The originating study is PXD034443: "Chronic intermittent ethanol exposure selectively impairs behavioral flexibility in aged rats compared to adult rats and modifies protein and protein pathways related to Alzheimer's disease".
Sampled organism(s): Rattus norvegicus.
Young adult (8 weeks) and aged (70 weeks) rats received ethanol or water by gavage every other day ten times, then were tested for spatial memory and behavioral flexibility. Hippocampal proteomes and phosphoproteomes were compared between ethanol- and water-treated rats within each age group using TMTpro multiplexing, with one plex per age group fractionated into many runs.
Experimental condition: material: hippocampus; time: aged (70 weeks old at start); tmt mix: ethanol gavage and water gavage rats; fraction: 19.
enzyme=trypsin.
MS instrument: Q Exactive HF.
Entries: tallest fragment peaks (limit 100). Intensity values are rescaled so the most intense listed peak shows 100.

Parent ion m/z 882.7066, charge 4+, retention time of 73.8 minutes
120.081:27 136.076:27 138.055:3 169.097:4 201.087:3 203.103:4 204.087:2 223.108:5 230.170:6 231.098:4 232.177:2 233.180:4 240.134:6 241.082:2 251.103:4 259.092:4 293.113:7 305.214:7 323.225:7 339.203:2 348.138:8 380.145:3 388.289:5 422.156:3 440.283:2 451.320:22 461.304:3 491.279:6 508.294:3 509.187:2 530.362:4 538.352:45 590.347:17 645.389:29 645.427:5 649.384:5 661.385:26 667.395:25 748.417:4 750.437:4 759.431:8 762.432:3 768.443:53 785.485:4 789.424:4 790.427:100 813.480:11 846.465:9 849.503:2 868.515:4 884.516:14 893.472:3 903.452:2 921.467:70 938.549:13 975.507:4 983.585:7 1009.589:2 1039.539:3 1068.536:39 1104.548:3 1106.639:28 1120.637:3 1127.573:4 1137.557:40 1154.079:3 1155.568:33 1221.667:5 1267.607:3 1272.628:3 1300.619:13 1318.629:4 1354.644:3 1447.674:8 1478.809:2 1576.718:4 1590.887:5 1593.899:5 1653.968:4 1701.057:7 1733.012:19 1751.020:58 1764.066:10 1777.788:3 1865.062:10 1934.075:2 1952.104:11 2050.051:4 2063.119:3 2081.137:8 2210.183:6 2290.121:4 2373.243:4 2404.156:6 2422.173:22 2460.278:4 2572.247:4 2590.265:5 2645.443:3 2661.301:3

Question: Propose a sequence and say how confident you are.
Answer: (tmtpro)-GEVAEMFSYEESNPK(tmtpro)DPAAVTESK(tmtpro)
Conf.: 99%

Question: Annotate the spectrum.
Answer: 120.081 [Imm-F], 136.076 [Imm-Y], 169.097 [internal PA], 201.087 [internal AE], 203.103 [internal TE-CO], 223.108 [internal SY-CO], 231.098 [internal TE], 240.134 [internal PAA], 241.082 [internal EE-H2O], 251.103 [internal SY], 259.092 [internal EE], 293.113 [internal YE], 305.214 [cleaved tag], 339.203 [internal PAAV], 380.145 [internal SYE], 422.156 [internal YEE], 451.320 [y_1], 491.279 [b_2], 509.187 [internal SYEE], 530.362 [internal PK(tmtpro)], 538.352 [y_2], 590.347 [b_3], 645.389 [internal PK(tmtpro)D], 649.384 [y_3-H2O], 661.385 [b_4], 667.395 [y_3], 750.437 [y_4-H2O], 759.431 [internal NPK(tmtpro)D], 762.432 [a_5], 768.443 [y_4], 790.427 [b_5], 813.480 [internal PK(tmtpro)DPA], 849.503 [y_5-H2O], 884.516 [internal PK(tmtpro)DPAA], 893.472 [a_6], 903.452 [b_6-H2O], 921.467 [b_6], 938.549 [y_6], 1009.589 [y_7], 1068.536 [b_7], 1106.639 [y_8], 1127.573 [a_8], 1137.557 [b_8-H2O], 1154.079 [b_15(2+)], 1155.568 [b_8], 1221.667 [y_9], 1300.619 [b_9-H2O], 1318.629 [b_9], 1447.674 [b_10], 1576.718 [b_11], 1653.968 [y_10], 1733.012 [y_11-H2O], 1751.020 [y_11], 1777.788 [b_13], 1865.062 [y_12], 1934.075 [y_13-H2O], 1952.104 [y_13], 2063.119 [y_14-H2O], 2081.137 [y_14], 2210.183 [y_15], 2290.121 [b_15-NH3], 2373.243 [y_16], 2404.156 [b_16-H2O], 2422.173 [b_16], 2460.278 [y_17], 2572.247 [b_18-H2O], 2590.265 [b_18], 2661.301 [b_19]

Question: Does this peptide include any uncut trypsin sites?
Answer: After K15; 1 in total.